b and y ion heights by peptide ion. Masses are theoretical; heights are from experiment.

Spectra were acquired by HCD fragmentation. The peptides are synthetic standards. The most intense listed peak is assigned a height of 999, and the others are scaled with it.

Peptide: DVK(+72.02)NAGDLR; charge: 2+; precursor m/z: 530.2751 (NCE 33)
175.119 295 y1
215.103 134 b2
288.203 899 y2
403.230 36 y3
415.219 174 b3
423.227 197 y7²⁺
443.219 36 b8²⁺
460.251 248 y4
531.289 414 y5
600.299 38 b5
645.331 999 y6
845.448 799 y7

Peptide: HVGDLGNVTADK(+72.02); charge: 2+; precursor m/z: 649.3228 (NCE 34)
110.071 999 H immonium
237.135 617 b2
334.161 278 y2
405.198 167 y3
409.183 59 b4
506.246 275 y4
579.289 91 b6
605.314 75 y5
693.331 150 b7
776.378 82 y7
889.463 152 y8
964.485 81 b10
1061.511 728 y10
1160.579 234 y11

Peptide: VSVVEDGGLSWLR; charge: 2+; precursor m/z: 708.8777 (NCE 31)
175.119 455 y1
187.108 583 b2
286.176 406 b3
288.203 151 y2
385.245 176 b4
474.282 108 y3
514.287 32 b5
561.314 230 y4
566.293 19 y10²⁺
659.344 43 y12²⁺
674.398 151 y5
686.336 31 b7
731.420 190 y6
743.357 17 b8
788.441 592 y7
856.441 83 b9
903.468 587 y8
1032.511 999 y9
1131.579 634 y10
1230.648 171 y11
1242.636 5 b12
1317.680 64 y12

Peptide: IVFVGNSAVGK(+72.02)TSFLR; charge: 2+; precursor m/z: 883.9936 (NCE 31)
175.119 559 y1
213.160 999 b2
288.203 102 y2
360.228 569 b3
435.271 52 y3
459.297 33 b4
490.282 5 y8²⁺
516.318 95 b5
522.303 134 y4
623.346 258 b12²⁺
623.351 258 y5
626.338 9 y11²⁺
704.383 15 y13²⁺
717.393 35 b7
740.396 116 b14²⁺
823.467 96 y6
880.489 831 y7
887.499 17 b9
944.520 21 b10
979.557 305 y8
1050.594 324 y9
1137.626 310 y10
1245.684 26 b12
1251.669 181 y11
1308.691 842 y12
1332.716 7 b13
1407.759 282 y13
1554.828 77 y14

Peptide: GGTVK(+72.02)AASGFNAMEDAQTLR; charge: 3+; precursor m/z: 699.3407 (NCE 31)
175.119 206 y1
216.098 208 b3
258.145 14 b5²⁺
288.203 59 y2
315.166 165 b4
329.182 47 b7²⁺
389.251 173 y3
401.209 7 b9²⁺
482.232 75 y8²⁺
515.282 150 b5
517.309 205 y4
567.283 10 b12²⁺
586.320 263 b6
588.346 330 y5
657.357 123 b7
703.373 599 y6
832.416 999 y7
948.479 24 b10
963.456 497 y8
1034.494 188 y9
1148.536 66 y10
1264.599 25 b13

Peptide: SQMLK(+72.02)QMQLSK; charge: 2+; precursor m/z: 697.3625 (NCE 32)
147.113 461 y1
216.098 999 b2
234.145 180 y2
347.138 362 b3
347.229 175 y3
460.222 46 b4
467.755 90 y7²⁺
475.287 228 y4
606.328 227 y5
734.387 289 y6
788.397 60 b6
919.438 38 b7
934.503 488 y7
1047.496 101 b8
1047.587 270 y8
1178.627 370 y9

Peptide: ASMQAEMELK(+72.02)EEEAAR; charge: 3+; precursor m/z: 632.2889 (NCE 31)
175.119 568 y1
246.156 208 y2
290.117 65 b3
317.193 200 y3
418.175 76 b4
446.236 554 y4
452.722 115 y7²⁺
489.213 103 b5
509.264 66 y8²⁺
573.786 42 y9²⁺
575.278 504 y5
596.273 29 b10²⁺
618.255 118 b6
639.306 111 y10²⁺
660.794 22 b11²⁺
704.321 999 y6
749.296 21 b7
878.338 71 b8
904.437 620 y7
991.422 59 b9
1017.521 124 y8
1146.564 121 y9
1191.538 25 b10
1649.703 9 b14

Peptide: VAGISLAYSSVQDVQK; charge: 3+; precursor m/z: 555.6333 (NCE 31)
138.089 30 y2²⁺
147.113 997 y1
171.113 882 b2
228.134 522 b3
275.171 484 y2
341.218 223 b4
358.701 127 y6²⁺
374.240 263 y3
402.217 33 y7²⁺
428.250 91 b5
445.733 37 y8²⁺
489.267 847 y4
527.264 110 y9²⁺
541.334 172 b6
562.783 44 y10²⁺
612.372 530 b7
617.325 999 y5
619.325 59 y11²⁺
716.394 627 y6
775.435 83 b8
783.412 7 y15²⁺
803.426 865 y7
890.458 974 y8
1048.567 22 b11
1053.521 269 y9
1124.558 238 y10
1291.653 28 b13

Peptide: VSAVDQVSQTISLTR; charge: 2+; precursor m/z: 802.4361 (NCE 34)
175.119 121 y1
187.108 64 b2
258.145 208 b3
276.167 126 y2
357.213 59 b4
389.251 42 y3
472.240 46 b5
476.283 224 y4
589.367 86 y5
600.299 71 b6
690.414 162 y6
699.367 19 b7
818.473 146 y7
905.505 999 y8
1004.573 427 y9
1132.632 321 y10
1247.659 699 y11
1346.727 110 y12
1417.765 52 y13
1504.797 20 y14

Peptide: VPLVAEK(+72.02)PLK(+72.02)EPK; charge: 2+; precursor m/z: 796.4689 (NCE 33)
147.113 132 y1
197.128 547 b2
244.166 403 y2
310.213 882 b3
373.208 89 y3
409.281 224 b4
480.318 97 b5
492.292 31 y7²⁺
573.324 137 y4
592.332 29 y9²⁺
609.361 80 b6
610.368 22 b10²⁺
641.866 23 y10²⁺
686.408 34 y5
746.935 203 y12²⁺
783.461 999 y6
809.477 93 b7
983.577 341 y7
1019.614 27 b9
1112.620 408 y8
1183.657 950 y9
1282.725 491 y10
1348.772 16 b11
1395.809 243 y11
1492.862 42 y12

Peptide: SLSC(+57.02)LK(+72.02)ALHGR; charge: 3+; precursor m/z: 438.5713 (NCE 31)
175.119 516 y1
185.103 162 y3²⁺
201.123 910 b2
232.140 463 y2
241.645 36 y4²⁺
277.164 46 y5²⁺
369.199 619 y3
377.222 310 y6²⁺
416.715 50 b7²⁺
433.764 291 y7²⁺
448.186 20 b4
482.283 539 y4
541.787 105 b9²⁺
553.320 999 y5
561.270 50 b5
570.298 21 b10²⁺
613.837 33 y10²⁺
753.437 640 y6
866.521 307 y7

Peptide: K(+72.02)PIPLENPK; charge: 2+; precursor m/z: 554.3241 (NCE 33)
147.113 68 y1
244.129 6 y4²⁺
244.166 116 y2
298.176 191 b2
349.198 108 y6²⁺
358.208 82 y3
405.740 12 y7²⁺
411.260 623 b3
454.266 11 y8²⁺
487.251 52 y4
600.335 38 y5
621.397 12 b5
697.388 999 y6
750.440 18 b6
810.472 179 y7
864.483 36 b7
907.525 309 y8